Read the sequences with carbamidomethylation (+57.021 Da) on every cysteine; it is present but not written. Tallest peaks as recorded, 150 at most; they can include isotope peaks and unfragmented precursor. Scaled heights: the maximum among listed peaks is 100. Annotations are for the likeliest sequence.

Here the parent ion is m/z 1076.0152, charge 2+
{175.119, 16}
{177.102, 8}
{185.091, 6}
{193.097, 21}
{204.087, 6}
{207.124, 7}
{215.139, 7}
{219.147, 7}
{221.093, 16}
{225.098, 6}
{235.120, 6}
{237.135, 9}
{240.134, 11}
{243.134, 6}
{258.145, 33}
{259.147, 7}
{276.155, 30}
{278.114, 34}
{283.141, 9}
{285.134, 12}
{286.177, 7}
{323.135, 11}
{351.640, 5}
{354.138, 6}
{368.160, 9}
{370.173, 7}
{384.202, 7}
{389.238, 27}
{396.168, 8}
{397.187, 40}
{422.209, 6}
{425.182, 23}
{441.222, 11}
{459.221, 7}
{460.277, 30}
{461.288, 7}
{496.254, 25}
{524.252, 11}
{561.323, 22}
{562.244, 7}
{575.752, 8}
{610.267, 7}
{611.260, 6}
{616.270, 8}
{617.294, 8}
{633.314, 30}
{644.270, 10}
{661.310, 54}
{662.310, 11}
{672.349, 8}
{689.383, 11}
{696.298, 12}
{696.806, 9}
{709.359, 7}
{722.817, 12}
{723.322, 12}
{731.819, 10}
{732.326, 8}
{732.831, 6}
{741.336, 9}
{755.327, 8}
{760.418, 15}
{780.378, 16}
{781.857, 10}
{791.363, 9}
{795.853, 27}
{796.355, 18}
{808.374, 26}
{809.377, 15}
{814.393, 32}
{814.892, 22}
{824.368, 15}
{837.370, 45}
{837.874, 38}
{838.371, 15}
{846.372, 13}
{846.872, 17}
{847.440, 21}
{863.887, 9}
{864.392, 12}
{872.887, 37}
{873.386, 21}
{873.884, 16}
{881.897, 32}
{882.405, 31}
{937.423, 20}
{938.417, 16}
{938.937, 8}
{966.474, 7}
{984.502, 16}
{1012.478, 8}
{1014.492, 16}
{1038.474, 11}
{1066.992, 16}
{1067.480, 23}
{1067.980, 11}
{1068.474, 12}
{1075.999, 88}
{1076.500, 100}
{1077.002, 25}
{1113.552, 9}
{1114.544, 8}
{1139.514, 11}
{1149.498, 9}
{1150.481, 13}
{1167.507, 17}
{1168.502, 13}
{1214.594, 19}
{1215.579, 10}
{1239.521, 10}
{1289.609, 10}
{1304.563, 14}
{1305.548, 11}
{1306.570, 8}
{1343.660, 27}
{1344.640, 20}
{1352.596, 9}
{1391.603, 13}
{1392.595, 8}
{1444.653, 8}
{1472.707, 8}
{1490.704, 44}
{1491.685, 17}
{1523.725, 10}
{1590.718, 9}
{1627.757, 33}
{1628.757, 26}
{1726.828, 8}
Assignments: a2 at 193.097, int IE-CO at 215.139, b2 at 221.093, int HS at 225.098, int VH at 237.135, int IE at 243.134, y2-H2O at 258.145, y2-H2O isotope at 259.147, y2 at 276.155, b3 at 278.114, int HF at 285.134, int TAI at 286.177, int EHS at 354.138, int YGF at 368.160, int FVH at 384.202, y3 at 389.238, a4 at 397.187, b4 at 425.182, int GFVH at 441.222, y4 at 460.277, a5 at 496.254, b5 at 524.252, y5 at 561.323, a6 at 633.314, b6 at 661.310, b6 isotope at 662.310, y6-NH3 at 672.349, y6 at 689.383, b12^2+ at 696.298, b13-H2O^2+ at 722.817, b13-H2O^2+ isotope at 723.322, b13^2+ at 731.819, b13^2+ isotope at 732.326, b13^2+ 2nd isotope at 732.831, y7 at 760.418, a7 at 780.378, b14^2+ at 795.853, b14^2+ isotope at 796.355, b7 at 808.374, b7 isotope at 809.377, y14^2+ at 814.393, y14^2+ isotope at 814.892, b15-H2O^2+ at 837.370, b15-H2O^2+ isotope at 837.874, b15-H2O^2+ 2nd isotope at 838.371, b15^2+ at 846.372, b15^2+ isotope at 846.872, y8 at 847.440, b16-H2O^2+ at 872.887, b16-H2O^2+ isotope at 873.386, b16-H2O^2+ 2nd isotope at 873.884, b16^2+ at 881.897, b16^2+ isotope at 882.405, b8 at 937.423, y9 at 984.502, b9 at 1038.474, prec-H2O^2+ at 1066.992, prec-NH3^2+ at 1067.480, prec-NH3^2+ isotope at 1067.980, prec-NH3^2+ 2nd isotope at 1068.474, y10 at 1113.552, a10 at 1139.514, b10-H2O at 1149.498, b10 at 1167.507, b10 isotope at 1168.502, y11 at 1214.594, b11 at 1304.563, y12 at 1343.660, b12 at 1391.603, b12 isotope at 1392.595, b13-H2O at 1444.653, y13-H2O at 1472.707, y13 at 1490.704, b14 at 1590.718, y14 at 1627.757, y14 isotope at 1628.757, y15 at 1726.828
Interpretation: GYGFVHFETEHSAQTAIEK 0.99
Theoretical neutral mass: 2150.0069 Da
Cleavages seen: 16 of 18
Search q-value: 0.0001
Protein: Polyadenylate-binding protein (pab-2, Q19579)
Taxon: Caenorhabditis elegans
Residues the ladder does not order: G1-Y2, E18-K19

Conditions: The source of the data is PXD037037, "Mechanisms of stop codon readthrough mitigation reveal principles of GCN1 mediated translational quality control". The study covers Caenorhabditis elegans and Homo sapiens. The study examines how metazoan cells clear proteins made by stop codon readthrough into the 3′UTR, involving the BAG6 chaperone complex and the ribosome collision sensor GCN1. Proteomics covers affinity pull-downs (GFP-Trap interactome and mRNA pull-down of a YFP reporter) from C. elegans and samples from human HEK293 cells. Digestion of the proteins employed trypsin. Peptides were fragmented with HCD and the spectra were recorded on Q Exactive HF.